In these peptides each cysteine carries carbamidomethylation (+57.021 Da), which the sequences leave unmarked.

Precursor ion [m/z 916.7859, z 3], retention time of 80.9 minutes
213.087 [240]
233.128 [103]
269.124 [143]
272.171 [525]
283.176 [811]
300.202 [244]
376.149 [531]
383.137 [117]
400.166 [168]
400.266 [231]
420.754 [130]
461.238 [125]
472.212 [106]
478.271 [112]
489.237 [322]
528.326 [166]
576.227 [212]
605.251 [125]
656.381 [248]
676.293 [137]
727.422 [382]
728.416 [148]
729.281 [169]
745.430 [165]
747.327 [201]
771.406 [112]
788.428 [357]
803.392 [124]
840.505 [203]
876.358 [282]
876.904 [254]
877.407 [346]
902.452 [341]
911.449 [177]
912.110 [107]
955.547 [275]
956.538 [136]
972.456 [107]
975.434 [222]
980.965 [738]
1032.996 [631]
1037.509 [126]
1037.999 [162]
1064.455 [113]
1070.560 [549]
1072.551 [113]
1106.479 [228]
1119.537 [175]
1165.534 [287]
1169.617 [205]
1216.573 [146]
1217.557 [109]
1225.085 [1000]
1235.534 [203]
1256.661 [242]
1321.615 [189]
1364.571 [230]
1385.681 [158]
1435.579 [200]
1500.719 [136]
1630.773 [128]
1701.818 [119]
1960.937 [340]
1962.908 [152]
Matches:
* [+43.0058]-KKPDYLPYAEDESVDDLAQQKPR | very high
Modifications: carbamylation on the N-terminus
Elemental formula: C120H186N32O42
Calculated mass: 2747.3402 Da
Matched intensity: 58%
Cleavages seen: 15 of 22
Species: Homo sapiens
Explained peaks: 213.09 (int. PD), 272.17 (y2), 283.18 (b2-17), 300.20 (b2), 376.15 (int. PDY), 400.27 (y3), 420.75 (y7^2), 478.27 (y8^2), 489.24 (int. PDYL), 528.33 (y4), 576.23 (int. PYAED), 656.38 (y5), 727.42 (y6), 771.41 (b6-17), 788.43 (b6), 840.51 (y7), 955.55 (y8), 972.46 (y17-17^2), 980.97 (y17^2), 1037.51 (y18^2), 1038.00 (b18-18^2), 1070.56 (y9), 1169.62 (y10), 1216.57 (y21-17^2), 1225.09 (y21^2), 1256.66 (y11), 1385.68 (y12), 1500.72 (y13), 1960.94 (y17)

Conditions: The sample was taken from Homo sapiens. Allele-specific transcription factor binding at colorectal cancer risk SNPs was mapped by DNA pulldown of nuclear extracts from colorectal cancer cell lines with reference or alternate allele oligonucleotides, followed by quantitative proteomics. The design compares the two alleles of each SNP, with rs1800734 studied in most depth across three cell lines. The sample: strain: LoVo. Proteins were cut into peptides with trypsin. Frag. method: HCD.